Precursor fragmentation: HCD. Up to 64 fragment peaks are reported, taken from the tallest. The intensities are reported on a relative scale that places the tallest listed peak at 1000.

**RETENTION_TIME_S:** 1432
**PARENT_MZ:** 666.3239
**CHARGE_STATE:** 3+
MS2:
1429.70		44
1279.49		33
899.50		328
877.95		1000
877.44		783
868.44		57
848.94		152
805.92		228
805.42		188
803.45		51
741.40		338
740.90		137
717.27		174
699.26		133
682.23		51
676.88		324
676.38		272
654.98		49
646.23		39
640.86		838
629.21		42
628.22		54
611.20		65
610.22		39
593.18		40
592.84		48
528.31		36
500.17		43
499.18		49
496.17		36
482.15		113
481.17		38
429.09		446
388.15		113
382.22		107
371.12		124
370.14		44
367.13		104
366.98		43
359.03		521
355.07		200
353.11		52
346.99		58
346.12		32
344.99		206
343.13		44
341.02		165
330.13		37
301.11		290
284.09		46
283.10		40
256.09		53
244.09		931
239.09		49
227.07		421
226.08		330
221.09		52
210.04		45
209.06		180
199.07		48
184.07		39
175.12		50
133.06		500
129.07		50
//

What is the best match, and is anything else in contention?
DQGSEEAPQRPPASSATLR, 99%

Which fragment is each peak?
ion	m/z
y(1) +R	175.12
y(9)	899.50
y(10)++ +R	528.31
y(12)++ +PQ	640.86
y(13)++ +A	676.38
y(14)++ +E	740.90
y(15)++ +E	805.42
y(16)++ +S	848.94
y(17)++ +G	877.44
b(2) +DQ	244.09
b(3) +G	301.11
b(4) +S	388.15
b(6) +EE	646.23
b(7) +A	717.27
y(17)-H2O++	868.44
b(2)-H2O	226.08
b(2)-NH3	227.07
b(3)-H2O	283.10
b(3)-NH3	284.09
b(4)-H2O	370.14
b(4)-NH3	371.12
b(5)-H2O	499.18
b(6)-H2O	628.22
b(6)-NH3	629.21
b(7)-H2O	699.26
internal EEA	330.13
internal SEE	346.12
internal PQR	382.22
y(13)++ isotope	676.88
y(15)++ isotope	805.92
y(17)++ isotope	877.95

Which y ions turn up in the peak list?
y1, y9, y10, y12, y13, y14, y15, y16 and y17.

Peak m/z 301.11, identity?
Assignment for m/z 301.11: b(3), i.e. the first 3 residues (DQG), charge 1+.